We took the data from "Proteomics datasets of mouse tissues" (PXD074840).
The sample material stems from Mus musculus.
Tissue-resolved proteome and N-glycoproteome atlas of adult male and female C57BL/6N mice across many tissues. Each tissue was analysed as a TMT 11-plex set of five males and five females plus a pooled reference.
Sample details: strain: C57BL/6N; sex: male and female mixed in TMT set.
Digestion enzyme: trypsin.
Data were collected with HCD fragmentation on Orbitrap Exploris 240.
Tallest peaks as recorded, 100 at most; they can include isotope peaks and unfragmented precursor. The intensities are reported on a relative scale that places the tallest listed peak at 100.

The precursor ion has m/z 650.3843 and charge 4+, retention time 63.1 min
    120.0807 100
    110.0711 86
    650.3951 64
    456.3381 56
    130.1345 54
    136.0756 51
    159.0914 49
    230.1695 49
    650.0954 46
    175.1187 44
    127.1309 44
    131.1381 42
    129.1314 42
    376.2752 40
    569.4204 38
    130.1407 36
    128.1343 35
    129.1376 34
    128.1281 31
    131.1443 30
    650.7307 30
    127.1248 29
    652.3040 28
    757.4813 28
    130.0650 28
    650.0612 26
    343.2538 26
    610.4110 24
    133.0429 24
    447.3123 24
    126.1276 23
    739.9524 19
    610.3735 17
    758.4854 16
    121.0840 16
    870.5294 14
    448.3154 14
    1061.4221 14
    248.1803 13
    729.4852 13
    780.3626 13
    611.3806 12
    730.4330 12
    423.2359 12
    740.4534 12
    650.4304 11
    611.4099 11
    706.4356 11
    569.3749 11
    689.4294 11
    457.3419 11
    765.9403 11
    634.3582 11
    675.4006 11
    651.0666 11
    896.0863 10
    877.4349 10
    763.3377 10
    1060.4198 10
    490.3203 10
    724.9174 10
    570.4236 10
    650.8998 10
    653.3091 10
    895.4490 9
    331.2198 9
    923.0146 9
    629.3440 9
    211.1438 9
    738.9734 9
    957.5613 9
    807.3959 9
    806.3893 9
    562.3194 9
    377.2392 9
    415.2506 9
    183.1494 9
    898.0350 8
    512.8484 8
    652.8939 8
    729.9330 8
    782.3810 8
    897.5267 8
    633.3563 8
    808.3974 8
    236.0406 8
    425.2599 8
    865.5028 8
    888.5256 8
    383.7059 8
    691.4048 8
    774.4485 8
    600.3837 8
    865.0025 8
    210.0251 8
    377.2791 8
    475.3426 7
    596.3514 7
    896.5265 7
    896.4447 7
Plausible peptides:
1. [TMT6plex]-LIIWDSYTTNK[TMT6plex]VHAIPLR	0.99
Formula: C116[13C]8H198N28[15N]2O30 | Calculated monoisotopic mass: 2597.5099 Da | Explained intensity: 47% | Observed mass: 2597.508 Da
Fragment annotation:
mz,ion
110.07,immonium H
126.13,reporter
127.12,reporter
127.13,reporter
128.13,reporter
128.13,reporter
129.13,reporter
129.14,reporter
130.13,reporter
130.14,reporter
131.14,reporter
131.14,reporter
136.08,immonium Y
159.09,immonium W
175.12,y1
230.17,intact tag
343.25,b1
456.34,b2
457.34,b2 isotope
569.37,y5
569.42,b3
570.42,b3 isotope
689.43,y10^2+
706.44,y6
739.95,y11^2+
740.45,y11^2+ isotope
865.00,y13^2+
865.50,y13^2+ isotope
870.53,b5
957.56,b6